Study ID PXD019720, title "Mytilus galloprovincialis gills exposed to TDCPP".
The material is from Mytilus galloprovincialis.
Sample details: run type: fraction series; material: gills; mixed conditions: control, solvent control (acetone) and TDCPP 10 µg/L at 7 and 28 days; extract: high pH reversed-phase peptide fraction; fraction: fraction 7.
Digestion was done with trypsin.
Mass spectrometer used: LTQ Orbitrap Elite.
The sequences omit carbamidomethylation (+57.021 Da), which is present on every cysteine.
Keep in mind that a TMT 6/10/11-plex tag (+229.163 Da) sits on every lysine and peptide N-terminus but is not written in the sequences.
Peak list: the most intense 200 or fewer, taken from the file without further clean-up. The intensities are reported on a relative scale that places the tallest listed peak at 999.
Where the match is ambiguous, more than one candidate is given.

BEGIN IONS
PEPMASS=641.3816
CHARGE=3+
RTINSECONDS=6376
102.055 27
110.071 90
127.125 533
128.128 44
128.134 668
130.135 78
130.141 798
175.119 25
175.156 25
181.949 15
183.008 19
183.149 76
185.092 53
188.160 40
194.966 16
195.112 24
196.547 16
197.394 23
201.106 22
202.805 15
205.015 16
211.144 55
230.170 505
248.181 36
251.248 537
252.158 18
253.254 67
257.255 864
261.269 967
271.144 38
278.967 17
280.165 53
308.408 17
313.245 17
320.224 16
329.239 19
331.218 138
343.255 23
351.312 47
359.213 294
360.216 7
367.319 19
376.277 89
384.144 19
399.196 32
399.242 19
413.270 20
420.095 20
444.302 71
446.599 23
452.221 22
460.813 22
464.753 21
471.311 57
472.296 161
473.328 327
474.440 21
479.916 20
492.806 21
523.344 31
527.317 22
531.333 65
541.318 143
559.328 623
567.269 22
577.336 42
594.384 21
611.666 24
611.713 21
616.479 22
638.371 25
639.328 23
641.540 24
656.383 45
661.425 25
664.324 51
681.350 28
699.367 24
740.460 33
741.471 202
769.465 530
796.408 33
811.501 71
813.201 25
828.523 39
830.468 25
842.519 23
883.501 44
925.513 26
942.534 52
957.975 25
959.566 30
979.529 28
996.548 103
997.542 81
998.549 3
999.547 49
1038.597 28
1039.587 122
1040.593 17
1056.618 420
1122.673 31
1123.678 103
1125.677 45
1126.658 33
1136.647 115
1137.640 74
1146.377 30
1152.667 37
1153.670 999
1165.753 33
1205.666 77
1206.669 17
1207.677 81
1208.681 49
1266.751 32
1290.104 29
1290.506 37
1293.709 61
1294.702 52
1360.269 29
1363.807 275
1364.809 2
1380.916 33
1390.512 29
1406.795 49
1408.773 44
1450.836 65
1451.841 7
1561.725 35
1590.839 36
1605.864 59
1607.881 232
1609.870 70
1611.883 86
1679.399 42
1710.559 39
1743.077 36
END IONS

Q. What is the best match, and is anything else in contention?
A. ELSPLPPMAQRPK, near certain

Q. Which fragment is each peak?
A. imm(E) (102.06) | reporter (127.13) | reporter (128.13) | reporter (128.13) | reporter (130.14) | reporter (130.14) | internal PL-CO (183.15) | internal SP (185.09) | internal PP (195.11) | internal PL (211.14) | tag ion (230.17) | a1 (331.22) | b1 (359.21) | b1 isotope (360.22) | y1 (376.28) | a2 (444.30) | b2 (472.30) | y2 (473.33) | a3 (531.33) | b3-H2O (541.32) | b3 (559.33) | y8²⁺ (577.34) | b4-H2O (638.37) | b4 (656.38) | internal PPMAQR (681.35) | y4-NH3 (740.46) | a5 (741.47) | b5 (769.47) | y5-NH3 (811.50) | y5 (828.52) | y6-NH3 (942.53) | y6 (959.57) | y7-NH3 (1039.59) | y7-NH3 isotope (1040.59) | y7 (1056.62) | y8-NH3 (1136.65) | y8-NH3 isotope (1137.64) | y8 (1153.67) | y9 (1266.75) | b10 (1293.71) | b10 isotope (1294.70) | y10 (1363.81) | y10 isotope (1364.81) | y11 (1450.84) | y11 isotope (1451.84)

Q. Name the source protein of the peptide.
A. Double-stranded RNA-binding protein Staufen (MGAL_10B023572, A0A8B6F9X6), residues 442 to 454.

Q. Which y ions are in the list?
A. y1, y2, y5, y6, y7, y8, y9, y10 and y11.

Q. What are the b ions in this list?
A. b1, b2, b3, b4, b5 and b10.

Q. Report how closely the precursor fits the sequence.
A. Calculation gives m/z 641.3814, hence an error of +0.3 ppm.